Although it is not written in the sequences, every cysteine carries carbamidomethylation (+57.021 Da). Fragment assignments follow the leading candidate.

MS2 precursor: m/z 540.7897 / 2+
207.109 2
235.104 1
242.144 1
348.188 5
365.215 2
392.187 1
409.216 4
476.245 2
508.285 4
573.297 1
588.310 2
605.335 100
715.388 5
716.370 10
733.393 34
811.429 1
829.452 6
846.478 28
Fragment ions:
207.109,a2
235.104,b2
348.188,b3
392.187,y3-NH3
409.216,y3
476.245,b4
508.285,y4
573.297,b5
588.310,y5-NH3
605.335,y5
715.388,y6-H2O
716.370,y6-NH3
733.393,y6
829.452,y7-NH3
846.478,y7
Candidates:
- SFLQPVFSR (99%)
Calculated monoisotopic mass: 1079.5764 Da; Error: -10.7 ppm; Share of listed intensity explained: 98%; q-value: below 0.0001; Protein's organism: Periconia digitata; Residues the ladder does not order: S1-F2, F7-R9

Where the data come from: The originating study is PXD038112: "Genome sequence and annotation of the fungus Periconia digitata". Species sampled: Periconia digitata. Experimental condition: strain: Y3 (CNCM I-4278); material: mycelium. Proteins were cut into peptides with trypsin. Spectra from timsTOF Pro.